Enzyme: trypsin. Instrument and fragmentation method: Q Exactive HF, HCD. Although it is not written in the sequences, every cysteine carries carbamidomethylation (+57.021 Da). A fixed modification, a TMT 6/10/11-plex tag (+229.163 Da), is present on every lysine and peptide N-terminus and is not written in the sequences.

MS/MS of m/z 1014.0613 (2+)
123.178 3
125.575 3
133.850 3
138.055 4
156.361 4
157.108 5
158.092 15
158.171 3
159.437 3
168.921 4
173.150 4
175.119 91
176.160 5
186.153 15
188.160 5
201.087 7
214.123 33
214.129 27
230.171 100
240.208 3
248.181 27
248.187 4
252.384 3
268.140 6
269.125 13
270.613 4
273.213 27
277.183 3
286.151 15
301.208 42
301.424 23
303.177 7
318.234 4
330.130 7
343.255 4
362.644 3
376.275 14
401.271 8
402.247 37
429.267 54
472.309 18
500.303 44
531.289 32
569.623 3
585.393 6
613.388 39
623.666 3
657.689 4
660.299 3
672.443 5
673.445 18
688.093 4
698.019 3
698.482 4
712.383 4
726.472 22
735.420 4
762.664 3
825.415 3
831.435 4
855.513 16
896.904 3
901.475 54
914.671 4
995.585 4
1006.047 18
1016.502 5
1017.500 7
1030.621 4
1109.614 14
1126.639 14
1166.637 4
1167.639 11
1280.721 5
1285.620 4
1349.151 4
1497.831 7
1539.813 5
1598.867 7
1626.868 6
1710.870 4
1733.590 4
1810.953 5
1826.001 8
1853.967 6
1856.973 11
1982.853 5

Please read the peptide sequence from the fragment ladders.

The neutral mass of the precursor (m/z 1014.0613, 2+) is 2026.108 Da.

y ladder, starting at 19.018 for water plus a proton, read from the C-terminus:
y1 175.119: +156.101 = R
y2 303.177: +128.058 = Q
y3 402.247: +99.070 = V
y4 531.289: +129.042 = E
y? 901.475: +370.186 = a gap, not read here
y? 1016.502: +115.027 = D
Difference between MH+ and the last y ion: 1010.61 = a gap, not read here

Starting from a proton (1.007), the b series reads from the N-terminus:
b1 301.208: +300.201 = A with the terminal +229.16
b2 429.267: +128.059 = Q
b3 500.303: +71.036 = A
b4 613.388: +113.085 = L/I
b5 726.472: +113.084 = L/I
b6 855.513: +129.041 = E
b8 1126.639: +271.126 = tentatively D + R, order unknown

Given the precursor mass, the b ion at 855.513 and the y ion at 1016.502 break bonds that are 156.11 apart: R

Sequence with mass gaps: AQALLERD<370.186>EVQR. L stands for leucine or isoleucine, which have the same mass.

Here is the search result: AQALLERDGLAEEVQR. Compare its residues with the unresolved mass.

370.186: GLAE, 370.185 by calculation
Its calculated mass is 2026.101 Da, and the precursor gives 2026.108.

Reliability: 0.99
Marked peaks:
230.171 → intact tag
175.119 → y1
901.475 → y8
429.267 → b2
500.303 → b3
301.208 → b1
613.388 → b4
402.247 → y3
531.289 → y4
273.213 → a1
726.472 → b5
472.309 → a3
855.513 → b6
158.092 → y1-NH3
286.151 → y2-NH3
1109.614 → b8-NH3
1126.639 → b8
401.271 → a2
330.130 → int AEE
201.087 → int AE
303.177 → y2
585.393 → a4
157.108 → y1-H2O
1016.502 → y9
1166.637 → b9-NH3
698.482 → a5